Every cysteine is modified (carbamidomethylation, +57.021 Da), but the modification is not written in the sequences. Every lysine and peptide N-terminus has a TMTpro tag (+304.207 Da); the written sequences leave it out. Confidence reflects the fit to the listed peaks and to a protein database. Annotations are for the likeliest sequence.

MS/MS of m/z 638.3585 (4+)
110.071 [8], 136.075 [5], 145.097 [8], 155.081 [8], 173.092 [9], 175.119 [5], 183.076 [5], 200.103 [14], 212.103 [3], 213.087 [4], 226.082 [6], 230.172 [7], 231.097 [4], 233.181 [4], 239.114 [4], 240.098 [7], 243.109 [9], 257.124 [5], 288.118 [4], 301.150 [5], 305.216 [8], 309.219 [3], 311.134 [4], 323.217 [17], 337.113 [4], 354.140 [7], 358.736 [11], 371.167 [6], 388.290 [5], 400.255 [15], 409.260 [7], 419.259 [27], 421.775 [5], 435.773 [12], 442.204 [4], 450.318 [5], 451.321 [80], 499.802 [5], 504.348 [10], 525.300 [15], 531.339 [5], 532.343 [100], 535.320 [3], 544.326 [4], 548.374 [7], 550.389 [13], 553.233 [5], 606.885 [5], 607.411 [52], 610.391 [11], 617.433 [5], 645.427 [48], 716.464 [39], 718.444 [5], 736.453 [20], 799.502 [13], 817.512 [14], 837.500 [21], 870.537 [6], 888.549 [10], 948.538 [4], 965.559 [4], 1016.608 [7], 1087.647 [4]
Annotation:
internal AT-CO: 145.097
internal AT-H2O: 155.081
internal AT: 173.092
internal AQ: 200.103
internal TE-H2O: 213.087
internal TE: 231.097
internal QN: 243.109
internal QQ: 257.124
internal TEG: 288.118
internal TAQ: 301.150
intact tag: 305.216
internal QNQ: 371.167
b1: 419.259
internal QAQN: 442.204
y1: 451.321
a2: 504.348
b2: 532.343
y2: 550.389
y3: 607.411
a3: 617.433
b3: 645.427
b4: 716.464
y4-H2O: 718.444
y4: 736.453
b5-H2O: 799.502
b5: 817.512
y5: 837.500
b6-H2O: 870.537
b6: 888.549
y6-NH3: 948.538
y6: 965.559
b7: 1016.608
b8: 1087.647
Top hit: NLIATAQAQNQQQTEGVK
Confidence in the match: high
Alternatives: none
Molecular formula: C96[13C]14H186N28[15N]4O36
Error: -0.4 ppm
Precursor neutral mass: 2549.405 Da
Residues whose order the peaks leave open: Q9-Q12

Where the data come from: This one is from Homo sapiens. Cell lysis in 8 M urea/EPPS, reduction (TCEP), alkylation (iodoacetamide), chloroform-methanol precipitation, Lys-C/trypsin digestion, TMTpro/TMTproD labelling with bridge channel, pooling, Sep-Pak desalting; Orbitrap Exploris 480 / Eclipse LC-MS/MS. Recorded for this sample: material: cells. The enzyme used for digestion was trypsin. Acquired with HCD fragmentation.